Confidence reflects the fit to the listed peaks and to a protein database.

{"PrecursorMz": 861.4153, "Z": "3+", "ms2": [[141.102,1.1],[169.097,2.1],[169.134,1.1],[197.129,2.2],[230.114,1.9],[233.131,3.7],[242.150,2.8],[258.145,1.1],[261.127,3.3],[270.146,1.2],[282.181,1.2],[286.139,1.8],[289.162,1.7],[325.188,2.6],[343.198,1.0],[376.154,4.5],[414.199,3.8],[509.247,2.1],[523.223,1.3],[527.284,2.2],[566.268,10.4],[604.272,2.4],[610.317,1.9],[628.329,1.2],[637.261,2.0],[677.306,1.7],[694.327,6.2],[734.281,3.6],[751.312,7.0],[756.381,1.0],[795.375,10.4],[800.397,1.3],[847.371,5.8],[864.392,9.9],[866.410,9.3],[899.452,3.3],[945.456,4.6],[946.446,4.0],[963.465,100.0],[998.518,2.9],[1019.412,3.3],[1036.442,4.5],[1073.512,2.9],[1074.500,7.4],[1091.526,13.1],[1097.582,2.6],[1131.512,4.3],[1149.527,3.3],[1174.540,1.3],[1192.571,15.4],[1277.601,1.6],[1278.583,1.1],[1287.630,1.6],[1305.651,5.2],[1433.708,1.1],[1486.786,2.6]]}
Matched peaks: {"289.162": "y(3) +GGR", "509.247": "y(5) +GY", "566.268": "y(6) +G", "694.327": "y(7) +Q", "795.375": "y(8) +T", "866.410": "y(9) +A", "963.465": "y(10) +P", "1091.526": "y(11) +Q", "1192.571": "y(12) +T", "1305.651": "y(13) +L", "1433.708": "y(14) +Q", "261.127": "b(2) +M(ox)L", "376.154": "b(3) +D", "523.223": "b(4) +F", "637.261": "b(5) +N", "751.312": "b(6) +N", "864.392": "b(7) +I", "1036.442": "b(9) +N(deam)G", "1149.527": "b(10) +L", "677.306": "y(7)-NH3", "945.456": "y(10)-H2O", "946.446": "y(10)-NH3", "1073.512": "y(11)-H2O", "1074.500": "y(11)-NH3", "197.129": "b(2)-CH4SO", "734.281": "b(6)-NH3", "800.397": "b(7)-CH4SO", "847.371": "b(7)-NH3", "1019.412": "b(9)-NH3", "1131.512": "b(10)-H2O", "233.131": "a(2)", "141.102": "internal PA-CO", "169.097": "internal PA", "230.114": "internal TQ", "242.150": "internal LQ", "270.146": "internal PAT", "286.139": "internal IN(deam)G", "325.188": "internal QLT-H2O", "343.198": "internal QLT", "414.199": "internal N(deam)GLQ"}
Match: M(ox)LDFNNIN(deam)GLQLTQPATQGGYGGR, 90%
Chemical formula: C110H172N32O38S | Theoretical neutral mass: 2581.2231 Da | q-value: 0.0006 | Precursor neutral mass: 2581.224 Da | Residues the ladder does not order: M1-L2, N8-G9, G20-Y21, G22-R24

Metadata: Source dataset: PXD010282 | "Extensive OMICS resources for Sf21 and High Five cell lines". The study's record names Spodoptera frugiperda and Trichoplusia ni. Experimental condition: strain: High Five; material: cells; extract: tryptic peptides, high pH reversed-phase prefractionated; method: MaxQuant Andromeda peak list, HCD FTMS. Proteolysis: trypsin. These are deconvoluted peaks, so an ion of higher charge, the precursor included, can appear at its 1+ m/z.